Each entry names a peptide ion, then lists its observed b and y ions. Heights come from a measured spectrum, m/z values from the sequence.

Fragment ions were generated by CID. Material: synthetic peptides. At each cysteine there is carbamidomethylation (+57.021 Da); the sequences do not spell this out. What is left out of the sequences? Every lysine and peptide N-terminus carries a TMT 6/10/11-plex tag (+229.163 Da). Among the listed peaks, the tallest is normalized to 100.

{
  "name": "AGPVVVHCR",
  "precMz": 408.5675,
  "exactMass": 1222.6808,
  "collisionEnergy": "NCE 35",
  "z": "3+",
  "mz_values": [175.119, 236.608, 286.142, 335.150, 358.229, 385.211, 445.276, 455.282, 462.248, 472.209, 554.350, 571.277, 653.418, 670.345, 752.487],
  "intensity_values": [3.00, 45.00, 62.99, 38.99, 36.01, 1.00, 18.01, 3.00, 1.00, 100.00, 87.99, 56.01, 62.99, 15.00, 11.00],
  "assignment": ["y1", "y3(2+)", "y4(2+)", "y2", "b2", "y6(2+)", "b7(2+)", "b3", "y8(2+)", "y3", "b4", "y4", "b5", "y5", "b6"]
}

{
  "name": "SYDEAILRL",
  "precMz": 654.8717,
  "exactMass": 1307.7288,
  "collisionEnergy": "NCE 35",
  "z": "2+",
  "mz_values": [288.203, 317.202, 480.266, 585.408, 589.324, 595.292, 714.451, 724.335, 795.372, 829.478, 908.456, 992.541, 1021.540],
  "intensity_values": [2.78, 5.55, 2.78, 27.78, 52.78, 100.00, 83.35, 27.78, 25.00, 5.55, 30.57, 8.33, 13.89],
  "assignment": ["y2", "b1", "b2", "y5", "b8(2+)", "b3", "y6", "b4", "b5", "y7", "b6", "y8", "b7"]
}

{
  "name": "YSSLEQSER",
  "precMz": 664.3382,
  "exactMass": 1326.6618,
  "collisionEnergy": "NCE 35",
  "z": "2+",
  "mz_values": [304.162, 391.194, 393.234, 424.709, 480.266, 519.252, 567.298, 648.295, 680.382, 761.379, 809.424, 848.411, 935.443, 937.483, 1024.515, 1153.557],
  "intensity_values": [3.00, 6.00, 32.01, 1.00, 18.99, 60.99, 21.00, 12.00, 37.99, 10.00, 100.00, 18.99, 68.02, 46.00, 18.01, 75.00],
  "assignment": ["y2", "y3", "b1", "y7(2+)", "b2", "y4", "b3", "y5", "b4", "y6", "b5", "y7", "y8", "b6", "b7", "b8"]
}

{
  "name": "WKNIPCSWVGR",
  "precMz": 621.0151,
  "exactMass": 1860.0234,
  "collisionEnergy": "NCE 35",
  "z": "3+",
  "mz_values": [232.140, 331.209, 387.257, 416.250, 431.205, 444.279, 487.747, 500.821, 517.288, 544.769, 549.347, 604.320, 629.363, 672.879, 723.398, 764.351, 765.918, 773.507, 815.452, 843.963, 861.404, 887.550, 974.488, 1000.634, 1088.531],
  "intensity_values": [1.00, 2.00, 11.00, 6.00, 9.00, 68.02, 58.01, 62.01, 4.00, 1.00, 2.00, 9.00, 9.00, 12.00, 25.00, 8.00, 21.00, 2.00, 18.99, 18.99, 100.00, 5.00, 5.00, 9.00, 5.00],
  "assignment": ["y2", "y3", "b2(2+)", "b1", "y7(2+)", "b3(2+)", "y8(2+)", "b4(2+)", "y4", "y9(2+)", "b5(2+)", "y5", "b6(2+)", "b7(2+)", "y10(2+)", "y6", "b8(2+)", "b2", "b9(2+)", "b10(2+)", "y7", "b3", "y8", "b4", "y9"]
}

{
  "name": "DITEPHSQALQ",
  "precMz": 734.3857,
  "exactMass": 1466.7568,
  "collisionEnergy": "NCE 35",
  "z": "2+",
  "mz_values": [345.197, 458.281, 459.256, 461.745, 505.261, 505.749, 546.288, 559.329, 569.291, 604.809, 661.351, 688.371, 780.400, 785.424, 922.483, 1009.515, 1010.490, 1137.574],
  "intensity_values": [2.00, 1.00, 1.00, 5.00, 4.00, 2.00, 3.00, 2.00, 23.00, 100.00, 72.02, 37.99, 18.99, 1.00, 9.00, 3.00, 3.00, 1.00],
  "assignment": ["b1", "b2", "y4", "b6(2+)", "b7(2+)", "y9(2+)", "y5", "b3", "b8(2+)", "b9(2+)", "b10(2+)", "b4", "y7", "b5", "b6", "b7", "y9", "b8"]
}

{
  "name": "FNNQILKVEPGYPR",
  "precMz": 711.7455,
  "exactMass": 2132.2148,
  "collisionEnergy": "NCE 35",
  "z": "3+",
  "mz_values": [272.172, 377.239, 491.282, 492.257, 587.843, 589.309, 605.324, 644.385, 658.908, 700.927, 718.352, 733.383, 764.956, 772.964, 817.420, 821.978, 846.467, 850.001, 878.999, 931.532, 959.551, 980.059, 1174.678, 1287.762],
  "intensity_values": [2.00, 4.00, 3.00, 3.00, 3.00, 62.99, 2.00, 10.00, 41.99, 5.00, 3.00, 7.00, 9.00, 100.00, 7.00, 3.00, 6.00, 9.00, 10.00, 15.00, 5.00, 8.00, 2.00, 2.00],
  "assignment": ["y2", "b1", "b2", "y4", "y8(2+)", "y5", "b3", "y9(2+)", "b7(2+)", "y10(2+)", "y6", "b4", "y11(2+)", "b9(2+)", "y7", "y12(2+)", "b5", "b11(2+)", "y13(2+)", "b12(2+)", "b6", "b13(2+)", "y8", "y9"]
}